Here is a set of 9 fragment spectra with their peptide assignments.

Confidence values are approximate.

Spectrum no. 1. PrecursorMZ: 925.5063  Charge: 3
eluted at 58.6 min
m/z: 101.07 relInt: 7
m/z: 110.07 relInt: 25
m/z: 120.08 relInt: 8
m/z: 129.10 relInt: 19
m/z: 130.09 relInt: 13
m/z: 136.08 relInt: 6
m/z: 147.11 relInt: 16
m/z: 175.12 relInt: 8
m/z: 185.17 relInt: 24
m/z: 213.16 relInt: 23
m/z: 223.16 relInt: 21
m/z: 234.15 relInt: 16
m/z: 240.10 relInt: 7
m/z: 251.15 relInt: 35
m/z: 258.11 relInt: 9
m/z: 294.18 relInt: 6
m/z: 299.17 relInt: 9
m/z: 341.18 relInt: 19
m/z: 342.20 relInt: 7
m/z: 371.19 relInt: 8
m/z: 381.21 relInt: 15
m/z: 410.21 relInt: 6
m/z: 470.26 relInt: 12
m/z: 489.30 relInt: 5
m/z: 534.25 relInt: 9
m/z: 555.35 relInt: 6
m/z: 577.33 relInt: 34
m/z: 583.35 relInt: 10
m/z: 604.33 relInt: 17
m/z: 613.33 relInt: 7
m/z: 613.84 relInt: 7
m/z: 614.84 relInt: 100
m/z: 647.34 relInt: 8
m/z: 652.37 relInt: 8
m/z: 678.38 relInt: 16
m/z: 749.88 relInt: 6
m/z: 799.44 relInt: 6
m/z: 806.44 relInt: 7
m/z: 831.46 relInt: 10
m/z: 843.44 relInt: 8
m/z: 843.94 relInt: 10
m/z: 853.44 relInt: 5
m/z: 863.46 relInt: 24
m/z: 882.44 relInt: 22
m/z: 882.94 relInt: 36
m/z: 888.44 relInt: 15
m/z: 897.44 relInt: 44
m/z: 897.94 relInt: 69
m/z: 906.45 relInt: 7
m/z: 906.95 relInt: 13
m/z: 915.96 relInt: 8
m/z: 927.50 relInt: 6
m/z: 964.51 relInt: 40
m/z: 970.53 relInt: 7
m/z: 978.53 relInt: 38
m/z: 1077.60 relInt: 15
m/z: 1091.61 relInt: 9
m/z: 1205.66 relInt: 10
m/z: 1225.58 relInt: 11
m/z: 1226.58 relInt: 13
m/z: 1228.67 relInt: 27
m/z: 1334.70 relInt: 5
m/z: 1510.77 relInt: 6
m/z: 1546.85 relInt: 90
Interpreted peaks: 101.07: Imm-Q | 120.08: Imm-F | 129.10: y1-H2O | 130.09: y1-NH3 | 147.11: y1 | 234.15: y2 | 342.20: internal VLE | 371.19: internal LEQ | 381.21: y3 | 470.26: internal VLEQ | 577.33: y5 | 678.38: y6 | 806.44: y7 | 863.46: y8 | 964.51: y9 | 1077.60: y10 | 1205.66: y11 | 1334.70: y12 | 1546.85: y14
Interpretation: [Carbamyl]-ESGDRLTRAAKVLEQLTGQTPVFSK (highly likely)

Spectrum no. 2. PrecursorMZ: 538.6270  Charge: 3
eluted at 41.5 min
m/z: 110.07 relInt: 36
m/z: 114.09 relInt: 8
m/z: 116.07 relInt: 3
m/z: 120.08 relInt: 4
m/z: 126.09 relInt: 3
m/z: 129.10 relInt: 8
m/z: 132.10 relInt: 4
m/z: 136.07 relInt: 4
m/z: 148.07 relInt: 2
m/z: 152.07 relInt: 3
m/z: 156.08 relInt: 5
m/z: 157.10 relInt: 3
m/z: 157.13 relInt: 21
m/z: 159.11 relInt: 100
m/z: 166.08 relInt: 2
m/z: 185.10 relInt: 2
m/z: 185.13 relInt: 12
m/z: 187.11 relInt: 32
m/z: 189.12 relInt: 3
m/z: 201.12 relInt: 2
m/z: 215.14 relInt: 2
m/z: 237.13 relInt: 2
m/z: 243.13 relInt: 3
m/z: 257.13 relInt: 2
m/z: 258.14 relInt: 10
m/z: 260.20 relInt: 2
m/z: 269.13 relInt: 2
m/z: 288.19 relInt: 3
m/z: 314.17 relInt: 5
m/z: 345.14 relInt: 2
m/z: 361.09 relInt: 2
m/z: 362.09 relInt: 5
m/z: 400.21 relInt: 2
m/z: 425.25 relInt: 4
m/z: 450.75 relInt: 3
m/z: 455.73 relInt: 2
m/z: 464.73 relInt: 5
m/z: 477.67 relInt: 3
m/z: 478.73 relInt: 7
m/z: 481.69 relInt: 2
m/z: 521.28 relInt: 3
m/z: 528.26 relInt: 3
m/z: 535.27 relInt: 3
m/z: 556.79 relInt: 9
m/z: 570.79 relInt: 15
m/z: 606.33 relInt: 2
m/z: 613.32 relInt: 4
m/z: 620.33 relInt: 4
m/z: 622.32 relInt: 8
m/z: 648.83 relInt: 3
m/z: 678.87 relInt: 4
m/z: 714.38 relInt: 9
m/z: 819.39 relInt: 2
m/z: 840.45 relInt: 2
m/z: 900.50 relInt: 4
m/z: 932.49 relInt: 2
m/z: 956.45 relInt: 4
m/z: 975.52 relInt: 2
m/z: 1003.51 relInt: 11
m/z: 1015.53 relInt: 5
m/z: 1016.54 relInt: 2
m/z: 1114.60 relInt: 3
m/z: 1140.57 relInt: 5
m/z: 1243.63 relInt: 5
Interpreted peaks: 110.07: Imm-H | 114.09: y1-H2O | 129.10: internal VG-CO | 132.10: y1 | 136.07: Imm-Y | 157.10: internal VG | 157.13: internal AI-CO | 159.11: a2 | 185.13: internal AI | 187.11: b2 | 189.12: y2 | 215.14: internal IE-CO | 237.13: internal HV | 243.13: internal IE | 258.14: b3 | 288.19: y3 | 314.17: internal AIE | 425.25: y4 | 450.75: y8^2 | 455.73: b9-NH3^2 | 613.32: y11-H2O^2 | 622.32: y11^2 | 678.87: y12^2 | 714.38: y13^2 | 900.50: y8 | 1015.53: y9 | 1114.60: y10 | 1243.63: y11
Interpretation: SVAIEVDGRVYHVGL (almost certain)

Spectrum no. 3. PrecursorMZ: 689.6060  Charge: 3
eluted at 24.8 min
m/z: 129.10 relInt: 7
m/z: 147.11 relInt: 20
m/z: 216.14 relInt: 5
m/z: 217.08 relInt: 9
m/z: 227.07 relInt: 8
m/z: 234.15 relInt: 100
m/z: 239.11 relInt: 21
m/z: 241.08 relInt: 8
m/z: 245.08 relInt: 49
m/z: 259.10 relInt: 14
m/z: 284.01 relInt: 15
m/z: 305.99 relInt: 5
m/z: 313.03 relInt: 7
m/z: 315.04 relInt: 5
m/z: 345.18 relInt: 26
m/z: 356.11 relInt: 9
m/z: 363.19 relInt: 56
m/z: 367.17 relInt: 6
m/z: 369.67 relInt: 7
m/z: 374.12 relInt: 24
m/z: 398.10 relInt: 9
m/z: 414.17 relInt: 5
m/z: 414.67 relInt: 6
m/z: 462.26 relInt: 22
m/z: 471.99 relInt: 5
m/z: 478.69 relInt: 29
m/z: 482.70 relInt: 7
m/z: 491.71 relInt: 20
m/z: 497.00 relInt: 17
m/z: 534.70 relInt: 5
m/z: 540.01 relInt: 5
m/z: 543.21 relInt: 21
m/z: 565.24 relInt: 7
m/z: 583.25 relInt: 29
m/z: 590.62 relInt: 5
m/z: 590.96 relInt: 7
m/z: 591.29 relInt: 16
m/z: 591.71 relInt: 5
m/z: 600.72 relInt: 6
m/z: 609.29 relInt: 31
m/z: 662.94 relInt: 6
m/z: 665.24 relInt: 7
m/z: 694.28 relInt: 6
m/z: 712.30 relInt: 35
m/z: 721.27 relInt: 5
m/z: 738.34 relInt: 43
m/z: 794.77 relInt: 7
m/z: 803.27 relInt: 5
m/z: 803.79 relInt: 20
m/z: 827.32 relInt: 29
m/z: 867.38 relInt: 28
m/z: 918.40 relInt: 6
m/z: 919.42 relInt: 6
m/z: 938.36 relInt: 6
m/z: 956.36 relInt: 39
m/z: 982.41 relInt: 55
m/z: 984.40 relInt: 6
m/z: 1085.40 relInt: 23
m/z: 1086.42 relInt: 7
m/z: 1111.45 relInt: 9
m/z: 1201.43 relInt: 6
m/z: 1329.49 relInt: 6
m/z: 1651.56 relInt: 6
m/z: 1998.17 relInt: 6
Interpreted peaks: 129.10: y1-H2O | 147.11: y1 | 216.14: y2-H2O | 217.08: internal SE | 227.07: internal ED-H2O | 234.15: y2 | 239.11: b2 | 241.08: internal EE-H2O | 245.08: internal ED | 259.10: internal EE | 345.18: y3-H2O | 356.11: internal EED-H2O | 363.19: y3 | 367.17: b3 | 369.67: y6^2 | 374.12: internal EED | 414.17: b7^2 | 462.26: y4 | 478.69: b8^2 | 482.70: y8-H2O^2 | 491.71: y8^2 | 534.70: b9-NH3^2 | 543.21: b9^2 | 565.24: b5-H2O | 583.25: b5 | 591.29: y5-H2O | 591.71: b10-H2O^2 | 600.72: b10^2 | 609.29: y5 | 665.24: b11^2 | 694.28: b6-H2O | 712.30: b6 | 738.34: y6 | 794.77: b13-NH3^2 | 803.27: b13^2 | 827.32: b7 | 867.38: y7 | 918.40: y8-CH4SO | 938.36: b8-H2O | 956.36: b8 | 982.41: y8 | 1085.40: b9 | 1111.45: y9 | 1329.49: b11
Interpretation: THQSEEDEEDEEM[Oxidation]VESK (almost certain)

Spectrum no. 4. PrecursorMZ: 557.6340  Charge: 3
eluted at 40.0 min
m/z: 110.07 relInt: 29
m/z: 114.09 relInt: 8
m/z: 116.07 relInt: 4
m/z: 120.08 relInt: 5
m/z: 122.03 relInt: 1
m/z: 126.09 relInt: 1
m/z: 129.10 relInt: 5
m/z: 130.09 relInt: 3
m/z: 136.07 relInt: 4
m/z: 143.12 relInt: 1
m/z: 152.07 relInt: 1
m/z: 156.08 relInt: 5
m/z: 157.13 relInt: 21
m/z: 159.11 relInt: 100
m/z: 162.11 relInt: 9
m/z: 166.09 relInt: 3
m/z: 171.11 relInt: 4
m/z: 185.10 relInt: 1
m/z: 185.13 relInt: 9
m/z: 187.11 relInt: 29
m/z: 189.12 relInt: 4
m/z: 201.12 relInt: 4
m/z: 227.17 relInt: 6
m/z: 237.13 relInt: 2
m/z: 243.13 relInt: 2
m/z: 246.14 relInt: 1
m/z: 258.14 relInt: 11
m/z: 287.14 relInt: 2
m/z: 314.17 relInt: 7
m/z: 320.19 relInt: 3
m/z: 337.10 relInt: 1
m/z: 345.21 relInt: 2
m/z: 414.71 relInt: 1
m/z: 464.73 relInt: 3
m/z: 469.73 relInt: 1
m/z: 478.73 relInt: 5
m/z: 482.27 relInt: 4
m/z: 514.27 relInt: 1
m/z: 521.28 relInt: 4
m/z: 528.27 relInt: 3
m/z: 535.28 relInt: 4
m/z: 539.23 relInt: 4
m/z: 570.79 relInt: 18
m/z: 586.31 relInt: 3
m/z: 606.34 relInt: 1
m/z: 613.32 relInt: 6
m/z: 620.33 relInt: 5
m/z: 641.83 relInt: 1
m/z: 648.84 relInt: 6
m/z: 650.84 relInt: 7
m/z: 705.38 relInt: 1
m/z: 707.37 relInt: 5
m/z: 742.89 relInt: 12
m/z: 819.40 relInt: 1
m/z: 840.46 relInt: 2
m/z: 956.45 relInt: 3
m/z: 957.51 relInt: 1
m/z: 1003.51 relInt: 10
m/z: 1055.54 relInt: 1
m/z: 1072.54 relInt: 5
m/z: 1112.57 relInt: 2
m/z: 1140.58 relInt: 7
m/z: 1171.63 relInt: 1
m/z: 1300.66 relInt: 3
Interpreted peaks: 110.07: Imm-H | 136.07: Imm-Y | 157.13: internal AI-CO | 159.11: a2 | 171.11: y2-H2O | 185.13: internal AI | 187.11: b2 | 189.12: y2 | 237.13: internal HV | 243.13: internal IE | 246.14: y3 | 258.14: b3 | 314.17: internal AIE | 345.21: y4 | 482.27: y5 | 528.27: y10-NH3^2 | 586.31: y11^2 | 641.83: y12-H2O^2 | 650.84: y12^2 | 707.37: y13^2 | 742.89: y14^2 | 1072.54: y10 | 1300.66: y12
Interpretation: SVAIEVDGRVYHVGLG (almost certain)

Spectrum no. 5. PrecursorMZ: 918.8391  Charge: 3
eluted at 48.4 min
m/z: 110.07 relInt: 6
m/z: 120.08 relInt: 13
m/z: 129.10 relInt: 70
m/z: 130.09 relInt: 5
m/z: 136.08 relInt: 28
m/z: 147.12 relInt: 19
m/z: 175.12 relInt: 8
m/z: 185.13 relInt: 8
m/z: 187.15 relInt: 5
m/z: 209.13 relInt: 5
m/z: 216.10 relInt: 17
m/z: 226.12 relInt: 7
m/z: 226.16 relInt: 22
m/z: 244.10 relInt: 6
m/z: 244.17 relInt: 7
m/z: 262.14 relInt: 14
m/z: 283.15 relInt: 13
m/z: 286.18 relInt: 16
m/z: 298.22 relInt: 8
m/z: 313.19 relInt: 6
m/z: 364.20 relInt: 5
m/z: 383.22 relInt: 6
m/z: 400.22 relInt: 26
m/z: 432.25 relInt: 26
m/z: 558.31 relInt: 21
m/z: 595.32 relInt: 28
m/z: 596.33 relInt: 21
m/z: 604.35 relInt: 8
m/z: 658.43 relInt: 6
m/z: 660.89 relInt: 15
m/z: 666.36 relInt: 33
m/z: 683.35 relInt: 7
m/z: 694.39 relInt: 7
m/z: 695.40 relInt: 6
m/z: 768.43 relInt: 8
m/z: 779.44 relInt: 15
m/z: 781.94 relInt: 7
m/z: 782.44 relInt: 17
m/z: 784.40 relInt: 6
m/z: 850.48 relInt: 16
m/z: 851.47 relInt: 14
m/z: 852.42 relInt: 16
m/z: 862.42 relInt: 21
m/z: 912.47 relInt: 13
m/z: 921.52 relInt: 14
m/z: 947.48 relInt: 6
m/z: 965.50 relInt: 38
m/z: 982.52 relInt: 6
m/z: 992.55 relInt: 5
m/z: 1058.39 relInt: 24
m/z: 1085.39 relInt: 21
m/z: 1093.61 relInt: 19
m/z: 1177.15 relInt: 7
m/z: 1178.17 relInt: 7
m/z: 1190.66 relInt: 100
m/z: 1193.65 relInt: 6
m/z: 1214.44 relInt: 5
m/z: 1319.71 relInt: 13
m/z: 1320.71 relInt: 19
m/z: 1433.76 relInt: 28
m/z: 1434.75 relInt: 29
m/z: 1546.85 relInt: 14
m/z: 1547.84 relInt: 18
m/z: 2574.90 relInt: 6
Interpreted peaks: 129.10: y1-H2O | 130.09: y1-NH3 | 136.08: Imm-Y | 147.12: y1 | 262.14: y2 | 432.25: y4 | 595.32: y5 | 666.36: y6 | 779.44: y7 | 850.48: y8 | 921.52: y9 | 992.55: y10 | 1093.61: y11 | 1190.66: y12 | 1319.71: y13 | 1320.71: y13+i | 1433.76: y14 | 1546.85: y15
Interpretation: AGQISGLNVLRVINEPTAAALAYGLDK (highly likely)

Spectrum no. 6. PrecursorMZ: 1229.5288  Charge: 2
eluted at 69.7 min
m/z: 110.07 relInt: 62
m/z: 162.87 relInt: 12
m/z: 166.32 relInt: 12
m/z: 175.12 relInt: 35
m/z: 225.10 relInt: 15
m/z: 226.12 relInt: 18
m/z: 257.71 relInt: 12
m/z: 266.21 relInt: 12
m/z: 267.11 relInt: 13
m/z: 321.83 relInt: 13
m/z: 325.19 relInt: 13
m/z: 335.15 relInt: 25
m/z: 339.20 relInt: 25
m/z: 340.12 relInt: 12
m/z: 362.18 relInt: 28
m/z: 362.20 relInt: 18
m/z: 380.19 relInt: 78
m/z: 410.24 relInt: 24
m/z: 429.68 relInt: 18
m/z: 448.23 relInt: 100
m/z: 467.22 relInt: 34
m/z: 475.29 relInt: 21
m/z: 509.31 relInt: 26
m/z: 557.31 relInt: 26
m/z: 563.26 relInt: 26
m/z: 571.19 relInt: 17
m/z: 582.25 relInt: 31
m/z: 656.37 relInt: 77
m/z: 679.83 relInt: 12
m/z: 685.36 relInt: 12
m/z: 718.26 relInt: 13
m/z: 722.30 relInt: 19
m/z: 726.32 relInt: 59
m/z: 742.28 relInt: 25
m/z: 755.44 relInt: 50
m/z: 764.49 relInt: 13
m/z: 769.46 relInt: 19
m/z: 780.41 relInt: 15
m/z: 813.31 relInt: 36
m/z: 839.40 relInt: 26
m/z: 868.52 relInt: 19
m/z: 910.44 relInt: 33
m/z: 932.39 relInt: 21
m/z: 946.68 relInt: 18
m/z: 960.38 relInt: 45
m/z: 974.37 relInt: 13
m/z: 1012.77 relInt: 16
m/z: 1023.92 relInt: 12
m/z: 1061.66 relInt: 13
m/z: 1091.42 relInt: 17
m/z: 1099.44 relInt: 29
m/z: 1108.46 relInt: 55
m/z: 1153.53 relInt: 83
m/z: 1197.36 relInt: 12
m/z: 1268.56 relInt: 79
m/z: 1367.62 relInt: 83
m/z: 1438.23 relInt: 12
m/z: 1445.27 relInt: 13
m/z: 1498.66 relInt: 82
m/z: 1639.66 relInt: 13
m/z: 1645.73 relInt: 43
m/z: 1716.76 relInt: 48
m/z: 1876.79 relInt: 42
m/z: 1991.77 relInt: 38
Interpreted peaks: 110.07: Imm-H | 175.12: y1 | 225.10: internal HS | 267.11: internal EH | 335.15: y2 | 340.12: internal HSD | 362.18: b3-H2O | 380.19: b3 | 448.23: y3 | 467.22: b4 | 563.26: y4 | 582.25: b5 | 726.32: y5 | 742.28: b6 | 813.31: b7 | 839.40: y6 | 910.44: y7 | 932.39: a8 | 960.38: b8 | 1091.42: b9 | 1099.44: y18-H2O^2 | 1108.46: y18^2 | 1153.53: y9 | 1268.56: y10 | 1367.62: y11 | 1498.66: y12 | 1645.73: y13 | 1716.76: y14 | 1876.79: y15
Interpretation: LEHSDC[Carbamidomethyl]AFMVDNEAIYDIC[Carbamidomethyl]R (almost certain)

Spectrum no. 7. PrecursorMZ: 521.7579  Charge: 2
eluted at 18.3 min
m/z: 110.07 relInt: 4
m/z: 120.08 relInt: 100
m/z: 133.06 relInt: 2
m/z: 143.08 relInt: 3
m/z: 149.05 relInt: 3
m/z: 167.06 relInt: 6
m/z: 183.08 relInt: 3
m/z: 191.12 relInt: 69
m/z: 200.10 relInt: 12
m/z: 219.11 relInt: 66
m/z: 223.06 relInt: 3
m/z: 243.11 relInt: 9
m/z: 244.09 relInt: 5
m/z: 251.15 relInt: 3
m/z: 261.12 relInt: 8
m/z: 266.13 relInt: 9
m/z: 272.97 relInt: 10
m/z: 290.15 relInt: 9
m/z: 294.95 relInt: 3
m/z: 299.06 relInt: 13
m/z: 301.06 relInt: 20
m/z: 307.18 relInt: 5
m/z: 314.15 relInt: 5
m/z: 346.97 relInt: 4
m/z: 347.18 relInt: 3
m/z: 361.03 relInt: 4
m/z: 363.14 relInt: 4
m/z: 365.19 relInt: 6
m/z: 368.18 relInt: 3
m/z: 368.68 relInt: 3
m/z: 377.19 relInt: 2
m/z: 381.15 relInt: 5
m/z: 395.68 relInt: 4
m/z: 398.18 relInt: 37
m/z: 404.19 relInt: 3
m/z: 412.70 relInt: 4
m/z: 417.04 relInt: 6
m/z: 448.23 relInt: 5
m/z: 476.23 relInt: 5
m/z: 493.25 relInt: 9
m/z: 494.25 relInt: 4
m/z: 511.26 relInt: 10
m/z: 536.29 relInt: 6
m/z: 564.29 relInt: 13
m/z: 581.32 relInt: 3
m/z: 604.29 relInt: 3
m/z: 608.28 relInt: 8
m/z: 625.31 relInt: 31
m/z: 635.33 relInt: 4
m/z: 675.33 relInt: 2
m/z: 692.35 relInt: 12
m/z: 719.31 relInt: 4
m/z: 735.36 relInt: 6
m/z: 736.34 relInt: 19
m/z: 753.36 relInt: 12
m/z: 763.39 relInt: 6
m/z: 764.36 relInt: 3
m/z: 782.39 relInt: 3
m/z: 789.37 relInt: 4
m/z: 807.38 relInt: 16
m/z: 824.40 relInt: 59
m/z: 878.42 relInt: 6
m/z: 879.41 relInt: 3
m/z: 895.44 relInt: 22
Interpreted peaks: 110.07: Imm-H | 120.08: Imm-F | 133.06: y1 | 143.08: internal AA | 191.12: a2 | 200.10: internal AQ | 219.11: b2 | 243.11: y2-H2O | 244.09: y2-NH3 | 251.15: internal LH | 261.12: y2 | 266.13: internal HQ | 290.15: b3 | 314.15: internal AQN | 365.19: internal NLH | 377.19: y6^2 | 381.15: y3-NH3 | 398.18: y3 | 404.19: y7-NH3^2 | 412.70: y7^2 | 493.25: y4-H2O | 511.26: y4 | 608.28: y5-NH3 | 625.31: y5 | 736.34: y6-NH3 | 753.36: y6 | 782.39: b7 | 807.38: y7-NH3 | 824.40: y7 | 878.42: y8-NH3 | 895.44: y8
Interpretation: FAAQNLHQN (almost certain)

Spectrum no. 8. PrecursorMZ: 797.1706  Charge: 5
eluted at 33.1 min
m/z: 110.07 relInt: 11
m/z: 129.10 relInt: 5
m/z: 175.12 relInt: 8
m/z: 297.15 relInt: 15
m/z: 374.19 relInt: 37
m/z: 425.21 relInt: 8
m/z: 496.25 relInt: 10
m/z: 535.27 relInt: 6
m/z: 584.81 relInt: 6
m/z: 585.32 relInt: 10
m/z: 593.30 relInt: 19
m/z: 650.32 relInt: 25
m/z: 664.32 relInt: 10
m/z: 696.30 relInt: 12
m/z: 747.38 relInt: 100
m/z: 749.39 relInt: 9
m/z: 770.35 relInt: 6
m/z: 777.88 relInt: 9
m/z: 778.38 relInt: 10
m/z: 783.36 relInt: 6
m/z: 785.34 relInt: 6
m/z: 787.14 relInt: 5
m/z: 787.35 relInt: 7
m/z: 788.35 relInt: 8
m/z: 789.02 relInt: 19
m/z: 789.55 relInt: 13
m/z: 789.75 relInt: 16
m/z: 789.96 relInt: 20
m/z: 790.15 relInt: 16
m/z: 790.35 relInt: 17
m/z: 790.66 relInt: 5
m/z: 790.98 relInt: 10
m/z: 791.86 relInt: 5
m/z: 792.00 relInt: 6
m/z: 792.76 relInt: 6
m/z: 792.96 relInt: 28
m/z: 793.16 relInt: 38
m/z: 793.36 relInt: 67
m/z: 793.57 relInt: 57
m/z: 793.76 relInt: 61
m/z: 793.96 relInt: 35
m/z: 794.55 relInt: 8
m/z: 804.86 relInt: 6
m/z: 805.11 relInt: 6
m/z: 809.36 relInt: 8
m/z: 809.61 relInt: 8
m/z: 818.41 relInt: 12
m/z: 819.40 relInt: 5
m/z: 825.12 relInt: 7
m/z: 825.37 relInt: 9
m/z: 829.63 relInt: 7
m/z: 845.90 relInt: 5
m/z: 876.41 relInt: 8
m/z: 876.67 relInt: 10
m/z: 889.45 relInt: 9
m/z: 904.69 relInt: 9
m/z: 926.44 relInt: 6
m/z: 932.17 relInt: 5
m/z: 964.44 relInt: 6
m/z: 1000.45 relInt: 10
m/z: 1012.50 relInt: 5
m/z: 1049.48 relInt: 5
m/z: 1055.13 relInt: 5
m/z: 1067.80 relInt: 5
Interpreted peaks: 110.07: Imm-H | 175.12: y1 | 297.15: y5^2 | 374.19: y7^2 | 425.21: y3 | 496.25: y4 | 593.30: y5 | 650.32: y6 | 747.38: y7 | 793.36: prec-H2O^5 | 793.57: prec-NH3^5 | 793.76: prec-NH3^5+i | 793.96: prec-NH3^5+2i | 818.41: y8 | 889.45: y9 | 1049.48: y10 | 1055.13: b29^3
Interpretation: [Carbamyl]-NRPSVITC[Carbamidomethyl]ASAGARNC[Carbamidomethyl]NLSHC[Carbamidomethyl]PIAHSGC[Carbamidomethyl]AAPGPASYR with an M+1 precursor (highly likely)

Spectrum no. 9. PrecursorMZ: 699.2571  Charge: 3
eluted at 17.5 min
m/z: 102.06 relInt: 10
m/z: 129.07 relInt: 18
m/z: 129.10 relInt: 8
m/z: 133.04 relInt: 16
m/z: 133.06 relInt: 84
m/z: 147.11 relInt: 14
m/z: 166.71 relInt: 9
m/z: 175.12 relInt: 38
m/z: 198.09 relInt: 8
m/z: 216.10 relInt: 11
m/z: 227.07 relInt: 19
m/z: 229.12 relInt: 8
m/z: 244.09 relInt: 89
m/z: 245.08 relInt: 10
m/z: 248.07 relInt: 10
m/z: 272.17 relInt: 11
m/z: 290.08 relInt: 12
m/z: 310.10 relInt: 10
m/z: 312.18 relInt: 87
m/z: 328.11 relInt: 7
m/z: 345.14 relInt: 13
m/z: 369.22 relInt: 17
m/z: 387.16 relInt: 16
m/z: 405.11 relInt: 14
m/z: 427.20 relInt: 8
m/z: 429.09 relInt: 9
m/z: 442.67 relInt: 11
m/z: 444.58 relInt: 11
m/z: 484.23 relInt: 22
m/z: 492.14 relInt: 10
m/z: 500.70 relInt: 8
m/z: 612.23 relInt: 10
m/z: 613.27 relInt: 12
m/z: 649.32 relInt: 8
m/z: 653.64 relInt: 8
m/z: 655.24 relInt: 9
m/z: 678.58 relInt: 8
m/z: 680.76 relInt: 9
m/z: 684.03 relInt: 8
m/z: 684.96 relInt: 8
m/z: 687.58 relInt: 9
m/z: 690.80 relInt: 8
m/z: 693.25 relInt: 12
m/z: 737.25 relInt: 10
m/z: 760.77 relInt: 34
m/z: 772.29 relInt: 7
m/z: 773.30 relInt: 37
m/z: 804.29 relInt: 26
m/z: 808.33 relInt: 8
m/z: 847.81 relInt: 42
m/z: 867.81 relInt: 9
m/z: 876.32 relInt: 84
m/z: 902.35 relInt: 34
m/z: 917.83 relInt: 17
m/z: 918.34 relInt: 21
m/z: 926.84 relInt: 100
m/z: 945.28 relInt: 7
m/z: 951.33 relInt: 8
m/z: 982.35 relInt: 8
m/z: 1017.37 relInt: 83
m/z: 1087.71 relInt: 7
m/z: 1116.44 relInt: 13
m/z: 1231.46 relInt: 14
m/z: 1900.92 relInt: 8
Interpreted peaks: 102.06: Imm-E | 133.04: Imm-C(cam) | 175.12: y1 | 216.10: a2 | 227.07: b2-NH3 | 244.09: b2 | 245.08: internal ED | 248.07: internal SC[Carbamidomethyl] | 290.08: internal C[Carbamidomethyl]E | 312.18: y2 | 328.11: b3-NH3 | 345.14: b3 | 387.16: y6^2 | 405.11: internal C[Carbamidomethyl]ED | 427.20: y3 | 442.67: y7-H2O^2 | 484.23: y4 | 492.14: internal SC[Carbamidomethyl]ED | 613.27: y5 | 680.76: y11^2 | 693.25: prec-H2O^3 | 760.77: y12^2 | 773.30: y6 | 804.29: y13^2 | 847.81: y14^2 | 867.81: y15-NH3^2 | 876.32: y15^2 | 902.35: y7 | 917.83: y16-H2O^2 | 918.34: y16-NH3^2 | 926.84: y16^2 | 982.35: y17-NH3^2 | 1017.37: y8 | 1116.44: y9 | 1231.46: y10
Interpretation: DQTGSSC[Carbamidomethyl]EDVDEC[Carbamidomethyl]EGN[Deamidated]HR (almost certain)

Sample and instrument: The biological material was derived from Homo sapiens. MS/MS fragmentation: HCD.